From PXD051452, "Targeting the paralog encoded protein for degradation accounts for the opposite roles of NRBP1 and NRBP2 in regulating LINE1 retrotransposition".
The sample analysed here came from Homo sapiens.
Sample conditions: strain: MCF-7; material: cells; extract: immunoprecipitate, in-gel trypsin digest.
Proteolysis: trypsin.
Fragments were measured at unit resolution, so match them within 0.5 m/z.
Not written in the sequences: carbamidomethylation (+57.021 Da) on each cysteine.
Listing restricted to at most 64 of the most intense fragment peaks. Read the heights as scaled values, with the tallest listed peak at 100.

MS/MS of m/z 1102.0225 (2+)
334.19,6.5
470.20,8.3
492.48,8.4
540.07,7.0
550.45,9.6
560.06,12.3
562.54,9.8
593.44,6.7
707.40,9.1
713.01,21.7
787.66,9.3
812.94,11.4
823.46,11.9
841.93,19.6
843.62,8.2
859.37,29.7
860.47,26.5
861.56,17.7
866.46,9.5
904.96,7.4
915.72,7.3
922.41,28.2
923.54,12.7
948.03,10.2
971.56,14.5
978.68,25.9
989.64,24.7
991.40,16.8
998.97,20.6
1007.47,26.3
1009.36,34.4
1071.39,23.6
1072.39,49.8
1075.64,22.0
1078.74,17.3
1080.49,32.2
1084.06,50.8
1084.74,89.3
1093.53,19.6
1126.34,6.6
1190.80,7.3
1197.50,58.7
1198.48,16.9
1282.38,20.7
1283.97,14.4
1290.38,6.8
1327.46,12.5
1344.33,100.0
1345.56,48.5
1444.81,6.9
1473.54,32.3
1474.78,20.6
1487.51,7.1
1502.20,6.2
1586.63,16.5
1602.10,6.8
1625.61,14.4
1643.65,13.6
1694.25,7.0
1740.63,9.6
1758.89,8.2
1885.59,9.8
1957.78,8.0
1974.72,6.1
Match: TKSENGLEFTSSGSANTE(+14.02)TTK
Est. probability: 0.80
Other contenders: none close
Neutral mass: 2202.030 Da
Peaks accounted for: y13+ (1344.33); y12+ (1197.50); y10+ (1009.36); y14+ (1473.54); b8+ (859.37); y9+ (922.41); y12+ M+1 (1198.48); y10-H2O+ (991.40); y15+ (1586.63); y16-H2O+ (1625.61); y16+ (1643.65); y9+ M+1 (923.54); y13-NH3+ (1327.46); b5+ (560.06); y17-NH3+ (1740.63); y6+ (707.40)